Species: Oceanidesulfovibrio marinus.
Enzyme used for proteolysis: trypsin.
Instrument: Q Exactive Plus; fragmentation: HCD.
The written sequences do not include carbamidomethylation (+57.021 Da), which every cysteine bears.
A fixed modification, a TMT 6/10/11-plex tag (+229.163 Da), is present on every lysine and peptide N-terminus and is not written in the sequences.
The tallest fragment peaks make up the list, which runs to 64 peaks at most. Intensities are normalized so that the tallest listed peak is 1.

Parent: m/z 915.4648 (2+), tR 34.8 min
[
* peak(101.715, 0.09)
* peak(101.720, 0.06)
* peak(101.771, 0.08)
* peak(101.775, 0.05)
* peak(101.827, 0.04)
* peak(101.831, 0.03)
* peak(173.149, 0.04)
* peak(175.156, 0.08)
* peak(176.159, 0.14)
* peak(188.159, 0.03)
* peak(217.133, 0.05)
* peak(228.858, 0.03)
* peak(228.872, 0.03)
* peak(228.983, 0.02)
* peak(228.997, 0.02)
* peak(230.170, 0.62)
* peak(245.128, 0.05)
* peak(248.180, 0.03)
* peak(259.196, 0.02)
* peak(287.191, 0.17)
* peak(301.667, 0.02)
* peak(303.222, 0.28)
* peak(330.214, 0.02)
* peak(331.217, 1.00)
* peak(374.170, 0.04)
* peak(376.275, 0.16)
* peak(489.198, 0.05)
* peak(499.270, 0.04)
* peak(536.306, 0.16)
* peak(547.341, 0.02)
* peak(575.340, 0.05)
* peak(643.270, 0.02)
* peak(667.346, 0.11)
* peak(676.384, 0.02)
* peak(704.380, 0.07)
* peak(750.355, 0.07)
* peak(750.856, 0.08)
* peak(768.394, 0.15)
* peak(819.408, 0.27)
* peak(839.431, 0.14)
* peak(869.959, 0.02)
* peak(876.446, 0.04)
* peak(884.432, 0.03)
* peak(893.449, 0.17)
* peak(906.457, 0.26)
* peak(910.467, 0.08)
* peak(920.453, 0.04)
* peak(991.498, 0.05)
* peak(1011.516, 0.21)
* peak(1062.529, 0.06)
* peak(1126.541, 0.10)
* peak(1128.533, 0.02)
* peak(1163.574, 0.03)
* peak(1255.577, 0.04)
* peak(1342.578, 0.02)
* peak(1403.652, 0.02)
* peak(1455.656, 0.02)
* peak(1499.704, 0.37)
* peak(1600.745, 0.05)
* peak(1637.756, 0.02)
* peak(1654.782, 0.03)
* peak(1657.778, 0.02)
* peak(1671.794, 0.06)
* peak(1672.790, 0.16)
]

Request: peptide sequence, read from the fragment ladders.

The neutral mass calculated from the precursor m/z 915.4648 and charge 2+ is 1828.915 Da.

y series, C-terminal end first, starting from the mass of water plus a proton (19.018):
y1 376.275: +357.257 = K(+229.16)
y2 536.306: +160.031 = C(+57.02)
y3 667.346: +131.040 = M
y4 768.394: +101.048 = T
y5 839.431: +71.037 = A
y6 910.467: +71.036 = A
y7 1011.516: +101.049 = T
y8 1126.541: +115.025 = D
y9 1255.577: +129.036 = E
y11 1499.704: +244.127 = perhaps F + P, or L/I + M (order unknown)
What is left from the last y ion to MH+: 330.22 = T with the terminal +229.16

b ions: N-terminus first, starting mass one proton (1.007):
b1 331.217: +330.210 = T with the terminal +229.16
b3 575.340: +244.123 = perhaps F + P, or L/I + M (order unknown)
b4 704.380: +129.040 = E
b5 819.408: +115.028 = D
b6 920.453: +101.045 = T
b7 991.498: +71.045 = A
b8 1062.529: +71.031 = A
b9 1163.574: +101.045 = T
Between the last b ion and the whole peptide (MH+ - H2O): 648.34 = a gap of unknown composition

Reading, N- to C-terminus: T(244.123 Da)EDTAATMCK (unresolved stretches are given as masses).

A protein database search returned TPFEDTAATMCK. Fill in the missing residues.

The gap of 244.123 is PF, calculated 244.121.
The peptide's calculated mass is 1828.911 Da.

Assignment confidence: very strong, 99%
Peak annotations: 376.275 -> y1+ | 536.306 -> y2+ | 667.346 -> y3+ | 768.394 -> y4+ | 839.431 -> y5+ | 910.467 -> y6+ | 1011.516 -> y7+ | 1126.541 -> y8+ | 1255.577 -> y9+ | 1499.704 -> y11+ | 750.355 -> y11++ | 331.217 -> b1+ | 575.340 -> b3+ | 704.380 -> b4+ | 819.408 -> b5+ | 920.453 -> b6+ | 991.498 -> b7+ | 1062.529 -> b8+ | 1163.574 -> b9+ | 893.449 -> y6-NH3+ | 303.222 -> a1+ | 547.341 -> a3+ | 676.384 -> a4+ | 906.457 -> parent-H2O++ | 217.133 -> int. PF-CO | 245.128 -> int. PF | 374.170 -> int. PFE | 489.198 -> int. PFED | 230.170 -> intact tag | 750.856 -> y11++ isotope